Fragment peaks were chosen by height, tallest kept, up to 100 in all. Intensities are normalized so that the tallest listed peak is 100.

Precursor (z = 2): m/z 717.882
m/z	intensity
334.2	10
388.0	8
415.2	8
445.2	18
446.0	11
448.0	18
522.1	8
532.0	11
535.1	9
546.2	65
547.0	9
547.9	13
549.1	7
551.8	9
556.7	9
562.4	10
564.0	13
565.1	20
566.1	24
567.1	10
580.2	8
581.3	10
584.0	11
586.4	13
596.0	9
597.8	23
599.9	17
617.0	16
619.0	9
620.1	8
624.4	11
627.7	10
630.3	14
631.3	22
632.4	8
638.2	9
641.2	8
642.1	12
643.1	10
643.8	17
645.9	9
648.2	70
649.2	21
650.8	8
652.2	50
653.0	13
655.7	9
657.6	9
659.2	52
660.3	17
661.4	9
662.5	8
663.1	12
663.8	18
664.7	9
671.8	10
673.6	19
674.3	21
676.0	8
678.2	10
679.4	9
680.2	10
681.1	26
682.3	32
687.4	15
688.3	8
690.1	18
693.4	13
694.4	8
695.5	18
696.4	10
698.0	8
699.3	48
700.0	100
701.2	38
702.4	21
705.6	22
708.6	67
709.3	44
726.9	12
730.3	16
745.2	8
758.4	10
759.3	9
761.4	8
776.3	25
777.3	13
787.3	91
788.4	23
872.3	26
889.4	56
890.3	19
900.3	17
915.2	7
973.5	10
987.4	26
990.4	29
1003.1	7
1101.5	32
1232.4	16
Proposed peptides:
- GYINSLGALTGGQAL: almost certain
Matched intensity: 40%
Backbone bonds with an ion: 9 of 14
From protein: Isocitrate lyase (aceA, P0A9G6)
Position in protein: 64-78
Species: Escherichia coli
Cleavage: one end was not made by the enzyme
Residues the ladder does not order: G1-I3, G12-L15
Peak identities:
m/z 388.0: y4
m/z 445.2: y5
m/z 546.2: y6
m/z 659.2: y7
m/z 730.3: y8
m/z 787.3: y9
m/z 900.3: y10
m/z 987.4: y11
m/z 1101.5: y12
m/z 334.2: b3
m/z 448.0: b4
m/z 535.1: b5
m/z 648.2: b6
m/z 776.3: b8
m/z 889.4: b9
m/z 990.4: b10
m/z 631.3: b6-NH3
m/z 872.3: b9-NH3
m/z 708.6: parent-H2O++
m/z 547.0: y6 isotope
m/z 632.4: b6-NH3 isotope
m/z 649.2: b6 isotope
m/z 660.3: y7 isotope
m/z 777.3: b8 isotope
m/z 788.4: y9 isotope
m/z 890.3: b9 isotope

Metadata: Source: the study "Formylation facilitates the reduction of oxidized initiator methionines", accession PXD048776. The material is from Escherichia coli. Sample details: method: C18 nanoLC, Orbitrap Fusion Lumos, positive mode, DDA CID. Digest: trypsin. The technique used to fragment the peptides was CID. MS2 resolution: low (0.5 m/z tolerance).